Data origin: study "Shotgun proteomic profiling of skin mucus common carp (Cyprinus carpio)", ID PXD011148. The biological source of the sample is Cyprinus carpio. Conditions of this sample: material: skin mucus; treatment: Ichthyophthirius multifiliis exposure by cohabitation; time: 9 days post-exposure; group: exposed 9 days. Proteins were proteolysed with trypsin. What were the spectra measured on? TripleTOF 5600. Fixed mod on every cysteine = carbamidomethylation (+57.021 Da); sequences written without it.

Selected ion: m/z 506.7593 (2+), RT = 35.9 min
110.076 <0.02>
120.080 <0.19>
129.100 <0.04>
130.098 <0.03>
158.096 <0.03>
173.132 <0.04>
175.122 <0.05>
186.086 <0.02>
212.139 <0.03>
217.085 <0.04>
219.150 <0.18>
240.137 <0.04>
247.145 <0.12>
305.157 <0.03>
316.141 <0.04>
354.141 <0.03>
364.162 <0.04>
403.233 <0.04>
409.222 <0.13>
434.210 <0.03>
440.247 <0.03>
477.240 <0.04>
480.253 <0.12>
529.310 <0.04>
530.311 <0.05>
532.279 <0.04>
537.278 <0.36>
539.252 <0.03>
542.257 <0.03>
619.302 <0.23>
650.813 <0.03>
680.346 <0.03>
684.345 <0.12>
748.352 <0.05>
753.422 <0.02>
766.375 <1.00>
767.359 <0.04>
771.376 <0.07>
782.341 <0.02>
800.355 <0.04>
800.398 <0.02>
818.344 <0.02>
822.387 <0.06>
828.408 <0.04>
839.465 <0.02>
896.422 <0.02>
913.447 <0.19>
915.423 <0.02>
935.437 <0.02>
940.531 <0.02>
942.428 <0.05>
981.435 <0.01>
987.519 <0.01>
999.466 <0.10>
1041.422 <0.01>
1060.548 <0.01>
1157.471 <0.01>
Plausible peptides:
  VFFSEVER (prob. 99%)
Mods: none; Monoisotopic mass: 1011.5025 Da; Explained intensity: 52%; Neutral mass: 1011.504 Da; Order not fixed by the main ion series: V6-E7
Identified fragments:
- 175.122: y1
- 403.233: y3
- 532.279: y4
- 619.302: y5
- 766.375: y6
- 913.447: y7
- 247.145: b2
- 158.096: y1-NH3
- 748.352: y6-H2O
- 896.422: y7-NH3
- 219.150: a2
- 217.085: SE internal
- 120.080: imm(F)